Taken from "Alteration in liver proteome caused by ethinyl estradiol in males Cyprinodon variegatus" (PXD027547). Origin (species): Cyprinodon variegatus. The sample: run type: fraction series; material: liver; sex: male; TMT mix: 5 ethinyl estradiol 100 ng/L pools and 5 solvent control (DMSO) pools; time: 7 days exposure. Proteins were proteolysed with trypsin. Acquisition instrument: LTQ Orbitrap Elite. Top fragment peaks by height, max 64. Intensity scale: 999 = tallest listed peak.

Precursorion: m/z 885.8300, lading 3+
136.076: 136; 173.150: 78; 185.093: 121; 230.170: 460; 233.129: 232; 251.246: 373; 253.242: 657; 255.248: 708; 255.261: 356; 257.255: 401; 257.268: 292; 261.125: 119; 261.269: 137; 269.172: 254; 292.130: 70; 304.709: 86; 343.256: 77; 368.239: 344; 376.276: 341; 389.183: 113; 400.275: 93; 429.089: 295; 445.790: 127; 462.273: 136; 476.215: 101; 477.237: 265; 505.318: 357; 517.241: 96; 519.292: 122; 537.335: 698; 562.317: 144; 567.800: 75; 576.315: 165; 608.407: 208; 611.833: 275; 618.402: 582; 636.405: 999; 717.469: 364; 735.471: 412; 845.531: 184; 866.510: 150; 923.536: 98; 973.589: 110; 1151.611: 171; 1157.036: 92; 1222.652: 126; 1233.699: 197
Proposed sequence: [TMT6plex]-LGHVVMGNNAISPYQQVIEK[TMT6plex]
Reliability: 99%
Alternative assignments: n/a
Molecular formula: C113[13C]8H197N29[15N]2O33S
Theoretical neutral mass: 2654.4620 Da
Error: +2.3 ppm
Bond coverage: 17 of 19
Protein match: Eukaryotic translation initiation factor 3 subunit E (EIF3E, A0A3Q2E2Y7)
Organism: Cyprinodon variegatus
Neutral mass: 2654.468 Da
Residues whose order the peaks leave open: I11-S12, P13-Y14
Interpreted peaks: {"376.276": "y1", "505.318": "y2", "618.402": "y3", "717.469": "y4", "845.531": "y5", "973.589": "y6", "1233.699": "y8", "343.256": "b1", "400.275": "b2", "537.335": "b3", "269.172": "b3^2+", "636.405": "b4", "735.471": "b5", "368.239": "b5^2+", "866.510": "b6", "923.536": "b7", "462.273": "b7^2+", "519.292": "b8^2+", "1151.611": "b9", "576.315": "b9^2+", "1222.652": "b10", "611.833": "b10^2+", "567.800": "b9-NH3^2+", "608.407": "a4", "185.093": "int SP", "233.129": "int PY-CO", "261.125": "int PY", "292.130": "int YQ", "389.183": "int PYQ", "476.215": "int SPYQ", "517.241": "int PYQQ", "136.076": "immonium Y", "230.170": "cleaved tag"}